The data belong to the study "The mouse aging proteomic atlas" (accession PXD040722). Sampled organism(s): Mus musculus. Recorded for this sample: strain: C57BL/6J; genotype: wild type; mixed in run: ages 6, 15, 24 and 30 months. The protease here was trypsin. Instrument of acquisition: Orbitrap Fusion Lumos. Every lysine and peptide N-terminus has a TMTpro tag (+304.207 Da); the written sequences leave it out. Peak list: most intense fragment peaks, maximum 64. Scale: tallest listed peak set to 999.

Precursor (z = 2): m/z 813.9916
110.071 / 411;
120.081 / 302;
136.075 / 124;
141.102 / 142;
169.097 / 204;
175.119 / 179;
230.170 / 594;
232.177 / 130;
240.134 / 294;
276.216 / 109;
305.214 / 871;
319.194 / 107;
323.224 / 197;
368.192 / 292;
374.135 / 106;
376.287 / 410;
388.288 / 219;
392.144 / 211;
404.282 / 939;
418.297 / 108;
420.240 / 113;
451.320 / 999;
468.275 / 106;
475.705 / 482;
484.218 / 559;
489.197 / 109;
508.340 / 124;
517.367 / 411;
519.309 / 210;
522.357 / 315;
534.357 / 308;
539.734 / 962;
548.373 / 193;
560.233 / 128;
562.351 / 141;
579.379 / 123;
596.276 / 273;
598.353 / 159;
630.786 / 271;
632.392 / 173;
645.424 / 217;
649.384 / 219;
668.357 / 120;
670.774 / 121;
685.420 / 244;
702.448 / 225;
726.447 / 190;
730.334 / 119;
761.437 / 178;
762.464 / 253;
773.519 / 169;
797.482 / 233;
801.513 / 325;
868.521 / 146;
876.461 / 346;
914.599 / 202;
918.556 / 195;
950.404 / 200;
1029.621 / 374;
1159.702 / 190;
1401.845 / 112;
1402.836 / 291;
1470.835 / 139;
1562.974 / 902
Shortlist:
1. VLQGVIDM[Oxidation]K (99%)
Mods: oxidation on M8 | Intensity explained: 38% | Protein match: Armadillo repeat-containing protein 8 (Armc8, Q9DBR3) | Protein's organism: Mus musculus | Precursor neutral mass: 1625.969 Da | Stretches of unproven order: none
Fragment matches:
305.214  whole tag
376.287  a1
404.282  b1
451.320  y1
517.367  b2
534.357  y2-CH4SO
598.353  y2
645.424  b3
649.384  y3-CH4SO
685.420  b4-NH3
702.448  b4
762.464  y4-CH4SO
773.519  a5
801.513  b5
914.599  b6
918.556  y6-CH4SO
1029.621  b7
1159.702  y8-CH4SO